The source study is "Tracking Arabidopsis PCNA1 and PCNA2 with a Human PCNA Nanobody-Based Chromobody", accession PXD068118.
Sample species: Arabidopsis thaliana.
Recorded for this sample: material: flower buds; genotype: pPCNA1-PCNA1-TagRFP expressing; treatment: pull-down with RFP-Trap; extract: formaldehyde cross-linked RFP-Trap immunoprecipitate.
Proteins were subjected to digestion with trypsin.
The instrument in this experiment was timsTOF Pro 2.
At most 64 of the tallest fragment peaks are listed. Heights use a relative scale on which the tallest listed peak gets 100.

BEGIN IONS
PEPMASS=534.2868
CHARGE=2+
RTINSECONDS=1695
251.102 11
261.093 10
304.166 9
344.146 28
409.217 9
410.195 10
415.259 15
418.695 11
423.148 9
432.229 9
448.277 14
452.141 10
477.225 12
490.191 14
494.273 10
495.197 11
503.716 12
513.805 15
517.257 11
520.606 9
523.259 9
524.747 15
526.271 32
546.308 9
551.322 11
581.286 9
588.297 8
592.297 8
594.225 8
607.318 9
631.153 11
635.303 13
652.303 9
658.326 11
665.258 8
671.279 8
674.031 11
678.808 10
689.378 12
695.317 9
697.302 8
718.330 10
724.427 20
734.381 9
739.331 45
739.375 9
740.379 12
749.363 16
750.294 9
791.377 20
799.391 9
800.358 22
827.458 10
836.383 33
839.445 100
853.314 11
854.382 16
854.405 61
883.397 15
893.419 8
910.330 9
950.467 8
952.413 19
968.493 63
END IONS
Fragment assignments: 448.28 y4 | 724.43 y6 +YL | 839.45 y7 +D | 968.49 y8 +E | 344.15 b3 +VED | 415.26 int. LITS
Match: VEDYLITSK
Est. probability: 98%
PTMs: none | Error: +4.1 ppm | Intensity explained: 24% | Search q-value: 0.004 | Specificity: one end was not made by the enzyme